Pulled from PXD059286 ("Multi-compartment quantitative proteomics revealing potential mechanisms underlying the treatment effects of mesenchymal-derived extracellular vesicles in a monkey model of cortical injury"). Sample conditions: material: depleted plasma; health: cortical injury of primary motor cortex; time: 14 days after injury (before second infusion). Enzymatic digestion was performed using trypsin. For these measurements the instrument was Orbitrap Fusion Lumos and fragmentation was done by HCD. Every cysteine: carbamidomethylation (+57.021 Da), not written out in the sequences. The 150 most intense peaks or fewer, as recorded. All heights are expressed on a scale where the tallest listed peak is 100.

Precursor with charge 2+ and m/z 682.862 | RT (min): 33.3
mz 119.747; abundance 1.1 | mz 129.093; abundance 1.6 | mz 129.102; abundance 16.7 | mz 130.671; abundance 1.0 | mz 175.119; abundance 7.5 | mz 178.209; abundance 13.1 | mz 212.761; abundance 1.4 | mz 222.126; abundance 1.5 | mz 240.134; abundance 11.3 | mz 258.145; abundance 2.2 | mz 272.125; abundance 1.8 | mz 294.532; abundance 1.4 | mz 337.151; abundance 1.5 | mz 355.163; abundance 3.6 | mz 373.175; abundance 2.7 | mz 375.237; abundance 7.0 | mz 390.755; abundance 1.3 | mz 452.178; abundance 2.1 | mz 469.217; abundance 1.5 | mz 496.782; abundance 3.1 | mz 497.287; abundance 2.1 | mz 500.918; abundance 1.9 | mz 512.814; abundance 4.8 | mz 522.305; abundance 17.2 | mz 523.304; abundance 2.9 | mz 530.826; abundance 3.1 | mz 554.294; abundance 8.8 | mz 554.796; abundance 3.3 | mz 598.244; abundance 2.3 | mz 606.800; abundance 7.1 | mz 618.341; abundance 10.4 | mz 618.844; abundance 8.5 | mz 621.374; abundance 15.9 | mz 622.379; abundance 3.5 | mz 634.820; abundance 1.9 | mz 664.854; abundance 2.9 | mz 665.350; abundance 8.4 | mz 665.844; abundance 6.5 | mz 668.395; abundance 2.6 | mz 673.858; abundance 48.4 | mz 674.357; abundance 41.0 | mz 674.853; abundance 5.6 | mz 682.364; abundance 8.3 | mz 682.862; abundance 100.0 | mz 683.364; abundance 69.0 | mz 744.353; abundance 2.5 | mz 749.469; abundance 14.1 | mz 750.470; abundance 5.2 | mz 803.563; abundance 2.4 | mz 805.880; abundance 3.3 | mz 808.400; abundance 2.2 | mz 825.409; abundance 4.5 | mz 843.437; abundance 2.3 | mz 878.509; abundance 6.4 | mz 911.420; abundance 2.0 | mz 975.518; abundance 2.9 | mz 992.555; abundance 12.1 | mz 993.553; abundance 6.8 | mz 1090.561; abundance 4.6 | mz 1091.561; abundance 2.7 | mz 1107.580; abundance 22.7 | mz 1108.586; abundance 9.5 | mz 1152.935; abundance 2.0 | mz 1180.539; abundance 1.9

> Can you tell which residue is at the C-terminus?
Arginine, R.

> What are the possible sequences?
{"EKDNEKVFSLR": "99%"}

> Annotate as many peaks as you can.
175.119 is y(1); 240.134 is b(2)-H2O; 258.145 is b(2); 355.163 is b(3)-H2O; 373.175 is b(3); 375.237 is y(3); 496.782 is y(8) 2+; 497.287 is y(8) 2+ isotope; 522.305 is y(4); 523.304 is y(4) isotope; 554.294 is y(9) 2+; 554.796 is y(9) 2+ isotope; 598.244 is b(5)-H2O; 618.341 is y(10) 2+; 618.844 is y(10) 2+ isotope; 621.374 is y(5); 622.379 is y(5) isotope; 673.858 is parent-H2O 2+; 674.357 is parent-H2O 2+ isotope; 674.853 is parent-H2O 2+ 2nd isotope; 682.862 is parent 2+; 683.364 is parent 2+ isotope; 744.353 is b(6); 749.469 is y(6); 750.470 is y(6) isotope; 825.409 is b(7)-H2O; 878.509 is y(7); 975.518 is y(8)-NH3; 992.555 is y(8); 993.553 is y(8) isotope; 1090.561 is y(9)-NH3; 1091.561 is y(9)-NH3 isotope; 1107.580 is y(9); 1108.586 is y(9) isotope

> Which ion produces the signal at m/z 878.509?
m/z: 878.509 | Ion: y(7) | Description: the last 7 residues (EKVFSLR), charge 1+

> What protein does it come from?
Group XIIA secretory phospholipase A2 (CFI, F7HTT9), residues 474 to 484 (other genes whose proteins hold it: 1).

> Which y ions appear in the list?
y1, y3, y4, y5, y6, y7, y8, y9 and y10.